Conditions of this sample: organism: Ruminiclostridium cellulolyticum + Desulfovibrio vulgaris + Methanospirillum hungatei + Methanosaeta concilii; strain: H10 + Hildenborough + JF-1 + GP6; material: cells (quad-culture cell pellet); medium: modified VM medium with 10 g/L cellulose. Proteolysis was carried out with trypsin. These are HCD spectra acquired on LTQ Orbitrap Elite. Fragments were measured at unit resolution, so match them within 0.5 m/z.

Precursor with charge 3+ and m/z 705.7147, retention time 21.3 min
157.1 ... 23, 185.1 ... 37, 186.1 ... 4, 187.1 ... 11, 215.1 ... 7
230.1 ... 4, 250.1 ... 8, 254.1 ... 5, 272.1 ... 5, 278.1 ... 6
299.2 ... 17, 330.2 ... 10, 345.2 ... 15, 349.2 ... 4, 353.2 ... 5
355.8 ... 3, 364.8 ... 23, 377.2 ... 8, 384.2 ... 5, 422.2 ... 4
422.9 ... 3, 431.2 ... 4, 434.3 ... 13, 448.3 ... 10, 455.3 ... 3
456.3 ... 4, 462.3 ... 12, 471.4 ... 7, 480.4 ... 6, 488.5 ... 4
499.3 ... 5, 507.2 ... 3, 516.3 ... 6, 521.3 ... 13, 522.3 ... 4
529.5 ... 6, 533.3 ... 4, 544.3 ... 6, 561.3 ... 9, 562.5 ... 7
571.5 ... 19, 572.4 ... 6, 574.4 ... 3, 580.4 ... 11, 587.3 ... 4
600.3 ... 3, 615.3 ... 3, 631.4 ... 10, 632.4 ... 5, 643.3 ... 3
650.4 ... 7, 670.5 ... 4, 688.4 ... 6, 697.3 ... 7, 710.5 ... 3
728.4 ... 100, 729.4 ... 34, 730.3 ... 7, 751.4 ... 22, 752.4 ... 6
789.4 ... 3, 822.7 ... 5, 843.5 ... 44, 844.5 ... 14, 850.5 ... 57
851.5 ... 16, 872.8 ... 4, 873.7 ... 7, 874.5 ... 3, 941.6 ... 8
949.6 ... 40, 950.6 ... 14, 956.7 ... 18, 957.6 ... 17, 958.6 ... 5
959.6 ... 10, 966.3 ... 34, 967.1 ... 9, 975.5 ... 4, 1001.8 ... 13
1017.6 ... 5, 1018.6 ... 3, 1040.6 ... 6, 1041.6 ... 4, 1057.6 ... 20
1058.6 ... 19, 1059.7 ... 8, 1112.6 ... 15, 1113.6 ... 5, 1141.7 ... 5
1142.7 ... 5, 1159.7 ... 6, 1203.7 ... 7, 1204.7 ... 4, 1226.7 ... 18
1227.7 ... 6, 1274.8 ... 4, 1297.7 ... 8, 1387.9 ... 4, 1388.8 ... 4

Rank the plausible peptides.
IASVTKTNGSVTIDPGTQPTK
Posterior probability: 0.99

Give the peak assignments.
y3 345.2; y5 574.4; y6 631.4; y7 728.4; y7^2 364.8; y8 843.5; y9 956.7; y10 1057.6; y19^2 966.3; y20^2 1001.8; b2 185.1; b3 272.1; b6 600.3; b10 959.6; b10^2 480.4; b12 1159.7; b12^2 580.4; b14 1387.9; y2-18 230.1; y4-17 456.3; y12-17 1226.7; b4-18 353.2; b10-18 941.6; b12-18^2 571.5; a2 157.1; y6+i 632.4; y7+i 729.4; y8+i 844.5; y12-17+i 1227.7; b14+i 1388.8

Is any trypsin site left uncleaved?
Total missed: 1 (after K6).

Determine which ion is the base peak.
m/z 728.4 represents y7, namely the last 7 residues (PGTQPTK), charge 1+.

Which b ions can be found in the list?
b2, b3, b6, b10, b12 and b14.